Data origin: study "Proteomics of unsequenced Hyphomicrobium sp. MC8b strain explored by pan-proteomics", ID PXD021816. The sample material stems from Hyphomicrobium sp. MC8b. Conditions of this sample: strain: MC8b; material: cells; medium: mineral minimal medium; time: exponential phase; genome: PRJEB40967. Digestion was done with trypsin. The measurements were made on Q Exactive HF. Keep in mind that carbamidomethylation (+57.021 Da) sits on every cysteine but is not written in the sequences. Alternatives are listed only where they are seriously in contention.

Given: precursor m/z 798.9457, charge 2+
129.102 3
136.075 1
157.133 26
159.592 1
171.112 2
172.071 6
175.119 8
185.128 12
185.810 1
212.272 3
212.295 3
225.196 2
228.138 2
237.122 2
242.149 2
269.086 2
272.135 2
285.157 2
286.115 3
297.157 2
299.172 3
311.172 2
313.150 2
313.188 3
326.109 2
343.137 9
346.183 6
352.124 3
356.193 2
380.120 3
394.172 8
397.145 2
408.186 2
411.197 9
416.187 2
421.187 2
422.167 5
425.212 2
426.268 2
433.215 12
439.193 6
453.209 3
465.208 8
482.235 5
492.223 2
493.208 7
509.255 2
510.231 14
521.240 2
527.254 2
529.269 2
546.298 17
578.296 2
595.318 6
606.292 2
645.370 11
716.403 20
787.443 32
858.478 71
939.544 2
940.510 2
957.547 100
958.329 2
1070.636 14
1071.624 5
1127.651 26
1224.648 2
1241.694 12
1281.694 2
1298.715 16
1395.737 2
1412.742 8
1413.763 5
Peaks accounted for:
y_1 +R	175.119
y_3 +GN	346.183
y_4 +S	433.215
y_5 +L	546.298
y_6 +V	645.370
y_7 +A	716.403
y_8 +A	787.443
y_9 +A	858.478
y_10 +V	957.547
y_11 +I	1070.636
y_12 +G	1127.651
y_13 +N	1241.694
y_14 +G	1298.715
b_2 +AI	185.128
b_3 +N	299.172
b_4 +G	356.193
b_6 +NG	527.254
y_2-NH3	272.135
y_4-NH3	416.187
y_5-NH3	529.269
y_10-H2O	939.544
y_14-NH3	1281.694
y_15-NH3	1395.737
b_5-NH3	453.209
b_6-NH3	510.231
a_2	157.133
GI internal	171.112
NG internal	172.071
VAA internal	242.149
ING internal	285.157
NGN internal	286.115
VAAA internal	313.188
NGNG internal	343.137
Peptide call: AINGNGIVAAAVLSGNR
How sure: firm
Other candidates: -
Elemental formula: C67H117N23O22
Calculated mass: 1595.8744 Da